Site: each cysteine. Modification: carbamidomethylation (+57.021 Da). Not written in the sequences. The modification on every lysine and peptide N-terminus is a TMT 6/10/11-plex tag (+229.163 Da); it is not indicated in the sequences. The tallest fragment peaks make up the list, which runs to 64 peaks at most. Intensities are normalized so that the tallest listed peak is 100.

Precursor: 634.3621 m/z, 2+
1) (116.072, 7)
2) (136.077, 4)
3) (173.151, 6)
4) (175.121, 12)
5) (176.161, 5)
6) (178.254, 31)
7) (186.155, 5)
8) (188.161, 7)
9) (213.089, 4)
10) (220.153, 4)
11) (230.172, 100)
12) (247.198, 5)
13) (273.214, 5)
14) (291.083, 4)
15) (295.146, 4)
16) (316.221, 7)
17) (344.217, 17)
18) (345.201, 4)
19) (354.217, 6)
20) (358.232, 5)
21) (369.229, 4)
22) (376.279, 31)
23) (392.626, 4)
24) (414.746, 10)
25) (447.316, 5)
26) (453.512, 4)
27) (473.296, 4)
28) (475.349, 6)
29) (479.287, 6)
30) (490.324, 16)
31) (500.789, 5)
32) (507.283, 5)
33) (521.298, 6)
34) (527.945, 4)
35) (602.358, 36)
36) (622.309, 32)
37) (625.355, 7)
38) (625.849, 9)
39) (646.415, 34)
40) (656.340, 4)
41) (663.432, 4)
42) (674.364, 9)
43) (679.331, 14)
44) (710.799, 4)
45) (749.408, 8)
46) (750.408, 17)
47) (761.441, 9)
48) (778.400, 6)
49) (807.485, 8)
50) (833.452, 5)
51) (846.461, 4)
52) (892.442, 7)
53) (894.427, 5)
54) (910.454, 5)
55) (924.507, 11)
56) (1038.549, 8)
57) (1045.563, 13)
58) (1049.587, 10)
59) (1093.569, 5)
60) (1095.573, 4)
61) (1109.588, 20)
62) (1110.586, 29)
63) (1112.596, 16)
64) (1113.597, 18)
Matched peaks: 376.279 (y1), 490.324 (y2), 646.415 (y4), 761.441 (y5), 924.507 (y6), 344.217 (b1), 507.283 (b2), 622.309 (b3), 679.331 (b4), 778.400 (b5), 892.442 (b6), 473.296 (y2-NH3), 316.221 (a1), 479.287 (a2), 750.408 (a5), 625.355 (p-H2O++), 625.849 (p-NH3++), 136.077 (immonium Y), 230.172 (tag ion)
Proposed sequence: NYDGVNK [firm]
Modified residues: only the fixed ones
Molecular formula: C50[13C]8H92N12[15N]2O17
Intensity explained: 47%
Backbone bonds with an ion: 6 of 6

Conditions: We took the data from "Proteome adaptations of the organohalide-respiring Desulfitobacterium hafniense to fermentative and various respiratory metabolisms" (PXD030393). The sample was prepared from Desulfitobacterium hafniense DCB-2. Experimental condition: strain: DCB-2; material: cells; extract: OFF-Gel peptide fraction; fraction: 06. Protease for the digest: trypsin. The instrument was Orbitrap Fusion Lumos, and the fragmentation method was HCD.